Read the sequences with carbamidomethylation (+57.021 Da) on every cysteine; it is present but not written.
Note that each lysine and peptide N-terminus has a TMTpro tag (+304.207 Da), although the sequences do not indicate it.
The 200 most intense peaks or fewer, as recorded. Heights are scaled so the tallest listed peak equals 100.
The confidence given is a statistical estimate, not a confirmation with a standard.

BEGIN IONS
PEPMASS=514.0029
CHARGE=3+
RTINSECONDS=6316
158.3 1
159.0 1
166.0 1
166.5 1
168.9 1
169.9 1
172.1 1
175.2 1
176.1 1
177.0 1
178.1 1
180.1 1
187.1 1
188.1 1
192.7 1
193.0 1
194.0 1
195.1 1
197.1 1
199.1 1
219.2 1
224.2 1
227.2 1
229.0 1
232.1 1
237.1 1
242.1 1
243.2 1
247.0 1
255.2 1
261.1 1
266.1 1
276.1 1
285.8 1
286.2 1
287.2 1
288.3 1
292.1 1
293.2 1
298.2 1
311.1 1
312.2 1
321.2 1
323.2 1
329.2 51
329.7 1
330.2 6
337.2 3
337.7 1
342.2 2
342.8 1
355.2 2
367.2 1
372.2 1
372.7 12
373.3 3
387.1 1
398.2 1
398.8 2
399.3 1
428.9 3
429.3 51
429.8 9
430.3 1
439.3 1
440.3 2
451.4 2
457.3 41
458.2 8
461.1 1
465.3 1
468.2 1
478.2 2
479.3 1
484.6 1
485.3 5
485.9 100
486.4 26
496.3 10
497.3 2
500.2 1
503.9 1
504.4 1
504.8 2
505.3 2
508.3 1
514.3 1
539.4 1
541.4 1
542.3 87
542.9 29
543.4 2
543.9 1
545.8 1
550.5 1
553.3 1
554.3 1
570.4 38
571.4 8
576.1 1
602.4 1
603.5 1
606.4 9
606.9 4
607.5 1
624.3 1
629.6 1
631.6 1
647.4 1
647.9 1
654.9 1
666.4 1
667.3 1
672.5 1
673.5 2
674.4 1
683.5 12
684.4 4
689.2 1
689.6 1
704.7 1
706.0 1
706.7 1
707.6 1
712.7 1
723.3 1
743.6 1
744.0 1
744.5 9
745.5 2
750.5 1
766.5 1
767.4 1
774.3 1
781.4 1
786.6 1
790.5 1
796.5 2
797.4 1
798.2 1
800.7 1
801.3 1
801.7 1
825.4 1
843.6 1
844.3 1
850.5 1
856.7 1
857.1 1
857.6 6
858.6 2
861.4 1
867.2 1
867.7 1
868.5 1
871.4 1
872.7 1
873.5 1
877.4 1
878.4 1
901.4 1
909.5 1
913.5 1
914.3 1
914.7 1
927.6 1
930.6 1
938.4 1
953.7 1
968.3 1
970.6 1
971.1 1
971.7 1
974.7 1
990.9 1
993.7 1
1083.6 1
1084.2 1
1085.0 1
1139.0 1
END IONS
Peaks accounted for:
- 329.2: y3
- 457.3: y4
- 570.4: y5
- 683.5: y6
- 342.2: y6(2+)
- 796.5: y7
- 673.5: b4
- 744.5: b5
- 372.7: b5(2+)
- 857.6: b6
- 429.3: b6(2+)
- 485.9: b7(2+)
- 542.3: b8(2+)
- 606.4: b9(2+)
- 440.3: y4-17
- 458.2: y4 isotope
- 571.4: y5 isotope
- 674.4: b4 isotope
- 684.4: y6 isotope
- 745.5: b5 isotope
- 797.4: y7 isotope
- 858.6: b6 isotope
Candidate sequences: {"ALLAALLLQPGR": "very high"}
Theoretical neutral mass: 1538.9833 Da
Error: +2.3 ppm
Share of listed intensity explained: 74%
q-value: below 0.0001
Protein match: Regulatory protein (KY5_0473c, A0A291Q180)
Protein positions: 54-65
Organism: Streptomyces formicae
Measured neutral mass: 1538.987 Da

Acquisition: Biological source: Streptomyces formicae. The sample: material: whole-cell biomass; medium: SFM agar; time: 5 days growth. Enzyme: trypsin. Note that the data were acquired on Orbitrap Eclipse with CID fragmentation. Expect fragment mass errors of up to 0.5 m/z.